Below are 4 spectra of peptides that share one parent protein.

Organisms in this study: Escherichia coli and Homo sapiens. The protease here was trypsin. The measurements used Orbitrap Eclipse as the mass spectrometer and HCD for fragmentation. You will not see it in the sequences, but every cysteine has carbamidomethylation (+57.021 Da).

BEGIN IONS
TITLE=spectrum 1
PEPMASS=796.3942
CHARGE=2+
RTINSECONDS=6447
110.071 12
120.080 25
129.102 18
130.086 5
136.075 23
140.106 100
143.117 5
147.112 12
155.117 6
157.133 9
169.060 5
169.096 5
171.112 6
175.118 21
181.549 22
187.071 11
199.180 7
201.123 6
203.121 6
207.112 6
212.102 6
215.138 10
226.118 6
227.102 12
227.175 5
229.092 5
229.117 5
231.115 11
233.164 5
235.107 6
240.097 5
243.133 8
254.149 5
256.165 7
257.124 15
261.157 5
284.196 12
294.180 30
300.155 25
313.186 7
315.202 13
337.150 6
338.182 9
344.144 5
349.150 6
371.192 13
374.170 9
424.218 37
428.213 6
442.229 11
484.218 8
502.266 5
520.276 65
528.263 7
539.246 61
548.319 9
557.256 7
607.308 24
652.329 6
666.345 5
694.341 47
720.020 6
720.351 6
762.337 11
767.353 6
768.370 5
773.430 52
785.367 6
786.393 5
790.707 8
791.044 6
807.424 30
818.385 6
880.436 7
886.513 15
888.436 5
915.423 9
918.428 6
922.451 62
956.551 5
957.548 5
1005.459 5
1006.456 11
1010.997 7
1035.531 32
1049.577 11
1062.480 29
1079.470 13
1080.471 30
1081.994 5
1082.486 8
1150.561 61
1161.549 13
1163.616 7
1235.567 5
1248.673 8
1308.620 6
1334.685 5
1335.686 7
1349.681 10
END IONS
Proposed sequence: EGAK(prop)DIDISSPEFK
Probability correct: 0.90
Annotated peaks: F immonium = 120.080; y1-H2O = 129.102; y1-NH3 = 130.086; y1 = 147.112; b2-H2O = 169.060; b2 = 187.071; int(IS) = 201.123; int(PE) = 227.102; int(DI) = 229.117; b3-H2O = 240.097; int(AK(prop)) = 256.165; y2 = 294.180; int(K(prop)D) = 300.155; int(GAK(prop)) = 313.186; int(DID) = 344.144; int(AK(prop)D) = 371.192; int(PEF) = 374.170; b4-H2O = 424.218; int(GAK(prop)D) = 428.213; b4 = 442.229; y4-H2O = 502.266; y4 = 520.276; int(K(prop)DID) = 528.263; b5-H2O = 539.246; b5 = 557.256; y5 = 607.308; b6-H2O = 652.329; y6 = 694.341; b7-H2O = 767.353; b7 = 785.367; y7 = 807.424; b8-H2O = 880.436; y8 = 922.451; y9 = 1035.531; y10 = 1150.561; y11 = 1334.685; y11 M+1 = 1335.686

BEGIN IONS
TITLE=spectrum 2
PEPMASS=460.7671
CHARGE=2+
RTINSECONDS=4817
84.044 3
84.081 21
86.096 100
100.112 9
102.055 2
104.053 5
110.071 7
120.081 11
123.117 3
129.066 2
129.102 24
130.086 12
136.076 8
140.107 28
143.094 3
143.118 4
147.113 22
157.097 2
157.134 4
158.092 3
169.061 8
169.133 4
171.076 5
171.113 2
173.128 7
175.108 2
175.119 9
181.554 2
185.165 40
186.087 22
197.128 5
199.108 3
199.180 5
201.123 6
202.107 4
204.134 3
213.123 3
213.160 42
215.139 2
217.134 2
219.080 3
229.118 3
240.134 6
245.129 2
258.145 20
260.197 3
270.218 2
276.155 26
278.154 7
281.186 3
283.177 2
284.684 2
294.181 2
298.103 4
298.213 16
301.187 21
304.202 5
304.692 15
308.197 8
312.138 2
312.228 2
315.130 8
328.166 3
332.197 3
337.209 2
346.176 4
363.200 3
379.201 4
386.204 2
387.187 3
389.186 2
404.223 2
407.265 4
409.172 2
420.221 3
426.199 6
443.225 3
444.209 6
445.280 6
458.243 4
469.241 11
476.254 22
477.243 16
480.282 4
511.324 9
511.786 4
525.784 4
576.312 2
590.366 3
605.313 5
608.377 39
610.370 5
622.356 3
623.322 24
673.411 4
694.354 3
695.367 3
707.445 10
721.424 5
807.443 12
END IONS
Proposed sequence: IK(prop)FPTMK
Probability correct: 0.90
Annotated peaks: K-NH3 immonium = 84.081; L/I immonium = 86.096; M immonium = 104.053; F immonium = 120.081; y1-H2O = 129.102; y1-NH3 = 130.086; y1 = 147.113; a2 = 270.218; y2 = 278.154; b2-NH3 = 281.186; b2 = 298.213; int(FPT-H2O) = 328.166; int(FPT) = 346.176; y3 = 379.201; y6²⁺ = 404.223; b3 = 445.280; y4-H2O = 458.243; y4 = 476.254; y5-H2O = 605.313; y5 = 623.322; y6 = 807.443

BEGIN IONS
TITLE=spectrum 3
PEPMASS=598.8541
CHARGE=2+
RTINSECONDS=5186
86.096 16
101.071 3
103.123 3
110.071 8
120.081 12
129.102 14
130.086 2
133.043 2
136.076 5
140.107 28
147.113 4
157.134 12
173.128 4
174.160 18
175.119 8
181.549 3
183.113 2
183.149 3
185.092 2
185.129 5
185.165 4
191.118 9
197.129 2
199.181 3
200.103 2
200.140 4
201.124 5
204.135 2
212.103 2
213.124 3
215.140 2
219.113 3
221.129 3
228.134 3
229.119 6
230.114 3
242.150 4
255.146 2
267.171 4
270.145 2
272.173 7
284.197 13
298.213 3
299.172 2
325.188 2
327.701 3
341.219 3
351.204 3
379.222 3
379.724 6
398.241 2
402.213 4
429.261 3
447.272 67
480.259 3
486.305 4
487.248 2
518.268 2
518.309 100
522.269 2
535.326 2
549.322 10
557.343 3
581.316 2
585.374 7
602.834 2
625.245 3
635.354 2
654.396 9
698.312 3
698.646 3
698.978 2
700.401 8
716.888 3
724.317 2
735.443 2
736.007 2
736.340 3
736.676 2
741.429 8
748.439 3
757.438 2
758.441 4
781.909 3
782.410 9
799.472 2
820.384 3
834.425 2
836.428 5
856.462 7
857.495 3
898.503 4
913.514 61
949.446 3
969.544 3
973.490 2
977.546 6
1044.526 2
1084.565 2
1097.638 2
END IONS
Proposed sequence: VK(prop)GGVDVTLPR
Probability correct: 0.90
Annotated peaks: L/I immonium = 86.096; y1 = 175.119; y2-NH3 = 255.146; b2-NH3 = 267.171; y2 = 272.173; b2 = 284.197; int(K(prop)GG) = 299.172; b3 = 341.219; b4 = 398.241; y4 = 486.305; y10²⁺ = 549.322; y5 = 585.374; y6 = 700.401; y7 = 799.472; y9 = 913.514; y10 = 1097.638

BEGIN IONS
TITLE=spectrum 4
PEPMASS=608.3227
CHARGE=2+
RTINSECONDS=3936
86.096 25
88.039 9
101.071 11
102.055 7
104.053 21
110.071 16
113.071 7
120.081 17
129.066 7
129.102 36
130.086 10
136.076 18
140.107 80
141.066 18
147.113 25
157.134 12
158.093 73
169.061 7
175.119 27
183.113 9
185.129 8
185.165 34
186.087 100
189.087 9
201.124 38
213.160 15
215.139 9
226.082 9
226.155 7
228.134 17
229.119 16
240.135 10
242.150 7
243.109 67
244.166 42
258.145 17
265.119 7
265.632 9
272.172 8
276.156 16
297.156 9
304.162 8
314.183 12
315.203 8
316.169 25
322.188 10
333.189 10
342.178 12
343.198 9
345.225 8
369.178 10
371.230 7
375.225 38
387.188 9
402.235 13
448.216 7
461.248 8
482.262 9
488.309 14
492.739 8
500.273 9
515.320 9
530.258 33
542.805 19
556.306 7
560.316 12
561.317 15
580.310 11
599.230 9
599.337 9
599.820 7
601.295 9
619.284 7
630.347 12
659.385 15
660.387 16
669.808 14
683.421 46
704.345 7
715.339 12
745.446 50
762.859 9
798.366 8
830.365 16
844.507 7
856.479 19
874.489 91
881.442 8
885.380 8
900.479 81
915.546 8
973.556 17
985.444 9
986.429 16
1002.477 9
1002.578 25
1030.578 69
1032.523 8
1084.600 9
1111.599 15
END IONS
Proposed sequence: MK(prop)GNVDISAPK
Probability correct: 0.90
Annotated peaks: L/I immonium = 86.096; D immonium = 88.039; M immonium = 104.053; y1-H2O = 129.102; y1-NH3 = 130.086; y1 = 147.113; y2-H2O = 226.155; y2 = 244.166; y3 = 315.203; b2 = 316.169; y4 = 402.235; y5 = 515.320; y10²⁺ = 542.805; y6 = 630.347; y9 = 900.479; y10 = 1084.600

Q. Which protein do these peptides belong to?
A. Neuroblast differentiation-associated protein AHNAK (AHNAK, Q09666, Homo sapiens).